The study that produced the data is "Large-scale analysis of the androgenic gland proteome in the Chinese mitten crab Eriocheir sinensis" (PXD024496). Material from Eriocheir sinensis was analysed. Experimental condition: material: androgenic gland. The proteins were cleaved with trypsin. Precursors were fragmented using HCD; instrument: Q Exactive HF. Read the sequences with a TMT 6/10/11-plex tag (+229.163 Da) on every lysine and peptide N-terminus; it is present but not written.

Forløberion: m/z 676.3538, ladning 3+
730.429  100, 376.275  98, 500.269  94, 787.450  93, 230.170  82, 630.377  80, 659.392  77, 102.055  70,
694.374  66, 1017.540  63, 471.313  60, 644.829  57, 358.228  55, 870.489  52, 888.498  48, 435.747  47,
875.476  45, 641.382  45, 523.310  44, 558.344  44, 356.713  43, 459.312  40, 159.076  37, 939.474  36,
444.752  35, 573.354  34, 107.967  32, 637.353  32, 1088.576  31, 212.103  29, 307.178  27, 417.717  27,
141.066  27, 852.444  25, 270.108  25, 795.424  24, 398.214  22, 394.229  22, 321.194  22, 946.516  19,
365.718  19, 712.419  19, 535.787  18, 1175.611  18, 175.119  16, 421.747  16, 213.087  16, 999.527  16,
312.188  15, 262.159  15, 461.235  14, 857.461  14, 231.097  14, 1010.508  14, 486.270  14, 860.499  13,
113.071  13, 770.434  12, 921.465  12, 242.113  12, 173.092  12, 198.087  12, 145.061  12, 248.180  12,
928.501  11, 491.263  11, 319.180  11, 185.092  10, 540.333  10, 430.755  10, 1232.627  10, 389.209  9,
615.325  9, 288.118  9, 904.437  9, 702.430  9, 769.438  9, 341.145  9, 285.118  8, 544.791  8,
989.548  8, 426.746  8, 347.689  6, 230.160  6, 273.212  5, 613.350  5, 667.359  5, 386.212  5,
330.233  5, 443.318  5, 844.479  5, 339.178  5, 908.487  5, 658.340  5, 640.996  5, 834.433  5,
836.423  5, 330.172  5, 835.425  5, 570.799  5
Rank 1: QISTAGTEASGTGNM[Oxidation]K
Confidence: almost certain
Monoisotopic mass: 2026.0407 Da
Precursor error: -0.5 ppm
Share of listed intensity explained: 71%
Protein match: Glycogen phosphorylase, muscle form (PYGM, P00489)
Location: 666-681
Order taken from the database: none
Ion assignments: 730.43 [b5], 376.28 [y1], 787.45 [b6], 230.17 [intact tag], 630.38 [y4-CH4SO], 659.39 [b4], 102.06 [immonium E], 694.37 [y4], 1017.54 [b8], 471.31 [b2], 358.23 [b1], 870.49 [b7-H2O], 888.50 [b7], 875.48 [y7-CH4SO], 641.38 [b4-H2O], 523.31 [y2], 558.34 [b3], 459.31 [y2-CH4SO], 159.08 [internal-GT], 939.47 [y7], 573.35 [y3-CH4SO], 637.35 [y3], 1088.58 [b9], 417.72 [y6-H2O^2], 141.07 [internal-GT-H2O], 852.44 [y6], 270.11 [internal-GTE-H2O], 795.42 [y5], 398.21 [y5^2], 946.52 [y8-CH4SO], 712.42 [b5-H2O], 1175.61 [b10], 213.09 [internal-TE-H2O], 999.53 [b8-H2O], 262.16 [y2^2], 461.24 [y7-H2O^2], 231.10 [internal-TE], 1010.51 [y8], 860.50 [a7], 921.47 [y7-H2O], 173.09 [internal-TA], 145.06 [internal-SG], 319.18 [y3^2], 540.33 [b3-H2O], 1232.63 [b11], 389.21 [y5-H2O^2], 288.12 [internal-GTE], 702.43 [a5], 769.44 [b6-H2O], 989.55 [a8], 347.69 [y4^2], 230.16 [y2-CH4SO^2], 330.23 [a1], 443.32 [a2], 339.18 [y4-NH3^2], 834.43 [y6-H2O]